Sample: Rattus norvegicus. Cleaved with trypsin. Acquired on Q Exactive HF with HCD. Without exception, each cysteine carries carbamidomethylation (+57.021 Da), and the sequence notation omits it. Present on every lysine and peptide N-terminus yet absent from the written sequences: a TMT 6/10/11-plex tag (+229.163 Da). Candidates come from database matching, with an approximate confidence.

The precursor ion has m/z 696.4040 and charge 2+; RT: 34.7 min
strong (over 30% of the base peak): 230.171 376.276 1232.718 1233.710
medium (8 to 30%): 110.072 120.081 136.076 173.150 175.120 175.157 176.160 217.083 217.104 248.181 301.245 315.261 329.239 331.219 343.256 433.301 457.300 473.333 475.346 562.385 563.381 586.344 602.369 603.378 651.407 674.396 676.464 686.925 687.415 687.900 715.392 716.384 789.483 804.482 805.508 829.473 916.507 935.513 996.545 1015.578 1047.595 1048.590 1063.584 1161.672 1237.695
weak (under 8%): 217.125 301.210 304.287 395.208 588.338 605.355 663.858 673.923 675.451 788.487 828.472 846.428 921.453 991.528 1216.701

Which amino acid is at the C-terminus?
Residue: lysine (K).

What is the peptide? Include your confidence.
VQMEELGK
Confidence: 0.99
Runners-up: none found

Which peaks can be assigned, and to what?
376.28 → y1
433.30 → y2
804.48 → y5
935.51 → y6
1063.58 → y7
329.24 → b1
457.30 → b2
588.34 → b3
846.43 → b5
301.25 → a1
687.90 → precursor-NH3²⁺
230.17 → intact tag

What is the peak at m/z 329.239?
What appears at m/z 329.239 is b1, namely the first residue (V), charge 1+.

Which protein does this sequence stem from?
Plectin (Plec, P30427), residues 2375 to 2382.

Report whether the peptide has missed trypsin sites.
Missed cleavages: none.